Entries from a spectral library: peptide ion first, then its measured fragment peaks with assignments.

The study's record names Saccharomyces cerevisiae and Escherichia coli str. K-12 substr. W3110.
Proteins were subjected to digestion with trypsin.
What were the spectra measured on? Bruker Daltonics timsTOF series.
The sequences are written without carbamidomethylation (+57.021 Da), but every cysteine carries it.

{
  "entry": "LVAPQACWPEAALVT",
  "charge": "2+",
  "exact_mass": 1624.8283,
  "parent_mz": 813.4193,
  "mzs": [284.195,368.143,369.177,371.238,375.174,382.239,455.224,457.188,498.259,515.244,580.340,580.853,581.121,612.298,612.797,629.831,643.257,662.815,670.371,672.851,682.334,686.414,698.836,720.847,740.369,740.386,754.389,763.956,795.460,803.868,804.978,805.489,805.946,815.988,828.380,854.433,870.359,894.452,926.454,940.399,947.510,959.971,1011.428,1011.456,1124.510,1126.531,1152.546,1158.593,1223.611,1294.587,1294.625,1407.711,1481.731,1523.931,1526.913,1541.927,1566.901,1591.929,1605.932,1608.929,1610.750,1610.955,1625.713,1626.844],
  "intensities": [0.149,0.130,0.222,0.138,0.100,0.101,0.100,0.145,0.184,0.108,0.108,0.139,0.099,0.538,0.569,0.107,0.125,0.127,0.216,0.141,0.102,0.100,0.141,0.098,0.177,0.213,0.116,0.180,0.205,0.118,0.412,0.808,0.101,0.571,0.102,0.106,0.128,0.098,0.580,0.295,0.131,0.098,0.163,0.283,0.142,0.111,1.000,0.143,0.119,0.124,0.723,0.132,0.141,0.152,0.479,0.472,0.184,0.289,0.242,0.625,0.164,0.835,0.188,0.367],
  "ion": ["b3","","","","","","","","","","b6","","","","","","","","","","","","","","b7","","","","","","","","","","","","","","b8","","","","","","","","b10","","","","b12","b13","","","","","","","","","","","",""]
}
Confidence: 99%

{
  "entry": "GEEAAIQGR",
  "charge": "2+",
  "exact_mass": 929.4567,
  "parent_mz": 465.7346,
  "mzs": [220.070,225.127,255.149,274.122,284.126,298.105,316.117,317.168,323.144,326.152,327.150,338.094,343.171,347.204,348.187,352.195,354.152,360.199,371.172,373.738,384.169,384.236,390.191,413.161,416.155,421.218,444.296,446.268,448.207,450.227,457.727,459.200,473.281,484.252,503.268,525.339,538.260,544.315,546.323,551.252,560.341,583.321,597.353,602.350,615.352,615.387,616.348,616.370,627.317,628.341,636.362,640.359,646.307,655.303,657.294,676.318,693.392,700.294,729.393,744.403,744.451,745.440,779.330,811.392],
  "intensities": [0.072,0.043,0.061,0.054,0.081,0.080,0.114,0.058,0.074,0.062,0.095,0.044,0.092,0.055,0.051,0.041,0.061,0.266,0.052,0.068,0.137,0.058,0.073,0.070,0.052,0.051,0.049,0.420,0.063,0.061,0.074,0.039,0.258,0.063,0.051,0.076,0.055,0.122,0.107,0.049,0.053,0.066,0.046,0.050,0.086,0.122,0.119,0.052,0.048,0.048,0.073,0.052,0.046,0.069,0.050,0.053,0.046,0.061,0.102,1.000,0.055,0.040,0.059,0.047],
  "ion": ["","","","","","b3-H2O","b3","","","","","","y3-NH3","","","","","y3","","","","","","","","","","","","","","","y4","","","","","y5","","","","","","","y6","","","","","","","","","","","","","","","y7","","","",""]
}
Confidence: 99%

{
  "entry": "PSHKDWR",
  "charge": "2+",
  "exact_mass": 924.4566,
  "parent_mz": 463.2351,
  "mzs": [198.087,229.111,240.450,259.122,274.116,304.153,310.677,327.145,333.163,339.175,361.196,361.207,363.179,367.671,371.193,381.193,388.204,411.161,411.206,414.713,416.177,423.149,432.221,450.217,450.251,461.186,468.223,468.238,476.220,476.244,478.232,487.228,501.747,519.265,525.299,546.223,553.331,565.274,587.290,604.317,604.353,605.331,619.298,628.281,654.334,671.271,681.342,683.345,692.400,707.315,712.385,724.370,732.405,734.367,741.371,742.373,742.395,752.360,812.388,821.371,828.404,828.425,858.436,888.417],
  "intensities": [0.082,0.077,0.173,0.080,0.077,0.085,0.225,0.059,0.083,0.062,1.000,0.830,0.137,0.116,0.108,0.127,0.128,0.079,0.077,0.088,0.066,0.068,0.107,0.091,0.099,0.099,0.238,0.071,0.127,0.114,0.082,0.059,0.103,0.068,0.089,0.060,0.096,0.139,0.096,0.875,0.079,0.079,0.080,0.077,0.105,0.097,0.063,0.074,0.069,0.083,0.102,0.076,0.108,0.068,0.299,0.568,0.164,0.065,0.085,0.076,0.448,0.227,0.071,0.080],
  "ion": ["","","","","","","","","","","y2","","","b6-NH3++","y5++","","","","","y6++","","","","","b4","","","","y3","","","","","","","","","b5","y4-NH3","y4","","","","","","","","","","","","","","","y5","","","","","","y6","","",""]
}
Confidence: 98%

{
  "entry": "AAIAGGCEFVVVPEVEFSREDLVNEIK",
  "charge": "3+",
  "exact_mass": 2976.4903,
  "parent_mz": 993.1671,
  "mzs": [227.102,272.177,299.203,327.204,397.230,419.153,473.097,475.154,596.240,601.262,601.282,631.158,637.933,730.320,796.347,814.897,815.248,820.388,849.381,863.847,877.381,937.686,937.872,940.196,941.087,945.842,947.125,949.802,952.410,957.441,970.154,976.451,987.502,988.898,989.244,1045.808,1053.307,1053.400,1076.478,1076.544,1126.591,1218.094,1297.635,1418.721,1577.803,1803.901,1902.973,1984.492,2002.040,2101.097,2248.181,2348.153,2377.223,2537.255,2594.270,2651.287,2722.324,2724.334,2835.418,2838.444,2906.455,2962.497,2981.512,2982.916],
  "intensities": [0.053,0.053,0.037,0.045,0.045,0.036,0.036,0.082,0.079,0.048,0.118,0.042,0.044,0.184,0.041,0.041,0.038,0.046,0.041,0.046,0.178,0.043,0.069,0.036,0.038,0.076,0.049,0.054,0.057,0.062,0.097,0.159,0.087,0.045,0.049,0.048,0.037,0.050,0.048,0.042,0.038,0.049,0.195,0.048,0.066,0.601,0.323,0.084,0.519,0.642,0.542,0.150,0.261,0.237,0.417,0.719,1.000,0.464,0.441,0.173,0.094,0.127,0.615,0.050],
  "ion": ["internal-PE","","","b4","","","","","","","b7","","","b8","","","","","","","b9","","","","","","","","","","","b10","precursor-NH3+++","","","","","","","","","","y22++","","y13","y15","y16","","y17","y18","y19","","y20","y21","y22","y23","y24","","y25","","y26","","",""]
}
Confidence: 99%

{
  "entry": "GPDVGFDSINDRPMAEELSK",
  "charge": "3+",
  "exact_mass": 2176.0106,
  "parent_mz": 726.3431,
  "mzs": [213.087,270.108,341.169,341.180,341.188,341.200,347.229,369.175,369.189,381.174,398.201,426.195,426.204,476.273,545.268,573.266,676.350,688.290,711.661,720.336,774.364,895.946,904.900,1060.537,1129.495,1290.610,1462.627,1489.729,1604.752,1741.705,1751.825,1774.802,1790.832,1807.895,1808.841,1829.789,1890.891,1907.907,2004.929,2022.937,2063.981,2101.987,2119.991,2159.005,2177.011,2181.018],
  "intensities": [0.023,0.112,0.012,0.094,0.049,0.013,0.025,0.037,0.021,0.015,0.019,0.011,0.026,0.017,0.022,0.024,0.011,0.011,0.012,0.031,0.011,0.010,0.017,0.028,0.011,0.032,0.018,0.110,0.179,0.011,0.260,0.010,0.026,0.040,1.000,0.023,0.015,0.221,0.012,0.270,0.010,0.025,0.130,0.082,0.381,0.028],
  "ion": ["internal-PD","b3","","a4","","","y3","b4","internal-DRP","","a5","b5","","y4","a6","b6","y6","b7","","precursor-H2O+++","","","","y9","","","","y13","y14","","y15","","y16-H2O","","y16","","y17-NH3","y17","y18-H2O","y18","","y19-H2O","y19","","precursor",""]
}
Confidence: 99%